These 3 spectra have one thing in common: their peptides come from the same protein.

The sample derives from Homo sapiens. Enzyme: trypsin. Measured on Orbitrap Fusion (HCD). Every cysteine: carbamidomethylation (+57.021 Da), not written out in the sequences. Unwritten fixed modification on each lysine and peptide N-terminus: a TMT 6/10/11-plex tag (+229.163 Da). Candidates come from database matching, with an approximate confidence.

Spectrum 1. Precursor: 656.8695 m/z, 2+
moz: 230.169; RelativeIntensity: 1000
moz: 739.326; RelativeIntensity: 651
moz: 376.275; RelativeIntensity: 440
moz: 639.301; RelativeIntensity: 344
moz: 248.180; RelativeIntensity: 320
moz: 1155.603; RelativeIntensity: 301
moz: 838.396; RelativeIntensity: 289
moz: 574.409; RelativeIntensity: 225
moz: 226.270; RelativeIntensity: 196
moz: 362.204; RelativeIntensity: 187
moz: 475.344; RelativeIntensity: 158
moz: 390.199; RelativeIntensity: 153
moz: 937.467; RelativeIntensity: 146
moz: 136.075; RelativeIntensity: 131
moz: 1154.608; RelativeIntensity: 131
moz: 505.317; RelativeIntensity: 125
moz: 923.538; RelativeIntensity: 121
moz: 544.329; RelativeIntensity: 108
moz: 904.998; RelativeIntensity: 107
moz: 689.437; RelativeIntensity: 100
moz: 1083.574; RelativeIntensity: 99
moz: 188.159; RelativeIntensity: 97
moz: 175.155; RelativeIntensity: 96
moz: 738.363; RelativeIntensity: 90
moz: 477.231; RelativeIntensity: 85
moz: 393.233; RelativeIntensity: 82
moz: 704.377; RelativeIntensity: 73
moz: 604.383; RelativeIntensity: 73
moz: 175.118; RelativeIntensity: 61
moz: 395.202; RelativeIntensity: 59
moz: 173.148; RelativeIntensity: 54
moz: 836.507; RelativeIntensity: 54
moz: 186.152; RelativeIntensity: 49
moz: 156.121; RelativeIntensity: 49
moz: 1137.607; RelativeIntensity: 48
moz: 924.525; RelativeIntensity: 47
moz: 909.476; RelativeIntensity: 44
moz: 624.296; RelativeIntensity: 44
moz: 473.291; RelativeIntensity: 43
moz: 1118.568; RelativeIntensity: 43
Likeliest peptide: CSFDVVK
Reliability: 99%
Peak assignments:
376.275	y1 +K
475.344	y2 +V
574.409	y3 +V
689.437	y4 +D
836.507	y5 +F
923.538	y6 +S
390.199	b1 +C
477.231	b2 +S
624.296	b3 +F
739.326	b4 +D
838.396	b5 +V
937.467	b6 +V
362.204	a1
230.169	cleaved tag

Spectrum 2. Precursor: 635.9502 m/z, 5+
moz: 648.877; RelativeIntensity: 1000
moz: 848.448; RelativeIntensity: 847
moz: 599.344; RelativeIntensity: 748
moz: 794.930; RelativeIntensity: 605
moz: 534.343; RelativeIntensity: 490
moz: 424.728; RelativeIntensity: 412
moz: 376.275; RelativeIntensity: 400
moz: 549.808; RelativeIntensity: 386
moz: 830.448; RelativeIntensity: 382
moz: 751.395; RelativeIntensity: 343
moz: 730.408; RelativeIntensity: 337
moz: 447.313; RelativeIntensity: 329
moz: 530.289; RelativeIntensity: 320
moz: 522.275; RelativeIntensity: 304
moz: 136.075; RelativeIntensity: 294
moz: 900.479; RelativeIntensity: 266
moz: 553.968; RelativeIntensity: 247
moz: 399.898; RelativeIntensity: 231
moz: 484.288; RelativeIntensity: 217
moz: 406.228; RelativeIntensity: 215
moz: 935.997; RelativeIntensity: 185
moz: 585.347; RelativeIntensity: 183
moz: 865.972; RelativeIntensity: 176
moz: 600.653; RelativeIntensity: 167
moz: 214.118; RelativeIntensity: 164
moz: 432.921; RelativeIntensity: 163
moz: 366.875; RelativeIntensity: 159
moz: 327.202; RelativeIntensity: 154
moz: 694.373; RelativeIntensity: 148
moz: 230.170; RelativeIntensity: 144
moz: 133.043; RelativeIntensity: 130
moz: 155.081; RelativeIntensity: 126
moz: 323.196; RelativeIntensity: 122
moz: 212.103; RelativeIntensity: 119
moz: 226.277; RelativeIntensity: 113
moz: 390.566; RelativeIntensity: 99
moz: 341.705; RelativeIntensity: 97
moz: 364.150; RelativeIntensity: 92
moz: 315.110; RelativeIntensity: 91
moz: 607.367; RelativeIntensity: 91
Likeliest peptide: NKHEMVVYEAASAIVNLPGCSAK
Reliability: 99%
Peak assignments:
376.275	y1 +K
447.313	y2 +A
534.343	y3 +S
694.373	y4 +C
751.395	y5 +G
848.448	y6 +P
424.728	y6²⁺
484.288	b4²⁺
323.196	b4³⁺
549.808	b5²⁺ +M
366.875	b5³⁺
599.344	b6²⁺ +V
399.898	b6³⁺
648.877	b7²⁺ +V
432.921	b7³⁺
730.408	b8²⁺ +Y
794.930	b9²⁺ +E
530.289	b9³⁺
830.448	b10²⁺ +A
553.968	b10³⁺
865.972	b11²⁺ +A
900.479	b12-H2O²⁺
935.997	b13-H2O²⁺
155.081	internal PG
214.118	internal VN
315.110	internal PGC
327.202	internal IVN
364.150	internal YEA
133.043	imm C(cam)
136.075	imm Y
230.170	cleaved tag

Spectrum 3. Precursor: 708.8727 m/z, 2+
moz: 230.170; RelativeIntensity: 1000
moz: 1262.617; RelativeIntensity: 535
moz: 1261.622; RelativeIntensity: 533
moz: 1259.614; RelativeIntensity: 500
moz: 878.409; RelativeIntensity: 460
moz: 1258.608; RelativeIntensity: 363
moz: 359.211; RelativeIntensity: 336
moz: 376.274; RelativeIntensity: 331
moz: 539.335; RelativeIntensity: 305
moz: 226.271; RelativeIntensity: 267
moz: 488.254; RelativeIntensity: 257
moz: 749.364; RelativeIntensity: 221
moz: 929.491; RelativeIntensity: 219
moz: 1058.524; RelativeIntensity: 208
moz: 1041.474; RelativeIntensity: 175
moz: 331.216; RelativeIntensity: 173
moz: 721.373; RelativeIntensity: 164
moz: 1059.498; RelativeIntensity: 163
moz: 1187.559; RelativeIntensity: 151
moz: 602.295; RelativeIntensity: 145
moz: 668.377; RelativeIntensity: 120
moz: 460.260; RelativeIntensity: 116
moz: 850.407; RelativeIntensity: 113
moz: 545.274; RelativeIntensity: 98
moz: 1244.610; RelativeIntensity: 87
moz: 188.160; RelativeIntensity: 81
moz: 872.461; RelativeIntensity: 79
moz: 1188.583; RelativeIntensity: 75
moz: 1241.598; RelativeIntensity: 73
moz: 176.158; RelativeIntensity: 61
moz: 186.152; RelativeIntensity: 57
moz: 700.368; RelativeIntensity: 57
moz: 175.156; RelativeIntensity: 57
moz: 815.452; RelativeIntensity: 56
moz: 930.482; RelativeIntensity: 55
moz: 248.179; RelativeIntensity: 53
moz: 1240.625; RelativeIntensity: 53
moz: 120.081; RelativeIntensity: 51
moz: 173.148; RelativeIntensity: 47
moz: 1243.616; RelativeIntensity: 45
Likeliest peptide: EEGGFEYK
Reliability: 99%
Peak assignments:
376.274	y1 +K
539.335	y2 +Y
668.377	y3 +E
815.452	y4 +F
872.461	y5 +G
929.491	y6 +G
1058.524	y7 +E
359.211	b1 +E
488.254	b2 +E
545.274	b3 +G
602.295	b4 +G
749.364	b5 +F
878.409	b6 +E
1041.474	b7 +Y
331.216	a1
460.260	a2
721.373	a5
850.407	a6
700.368	p-NH3²⁺
120.081	imm F
230.170	cleaved tag

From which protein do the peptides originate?
Coatomer subunit gamma-1 (COPG1, Q9Y678).

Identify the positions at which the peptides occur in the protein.
CSFDVVK (169-175), NKHEMVVYEAASAIVNLPGCSAK (261-283), EEGGFEYK (407-414).

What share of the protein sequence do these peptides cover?
Covered residues: 38/874 (4%).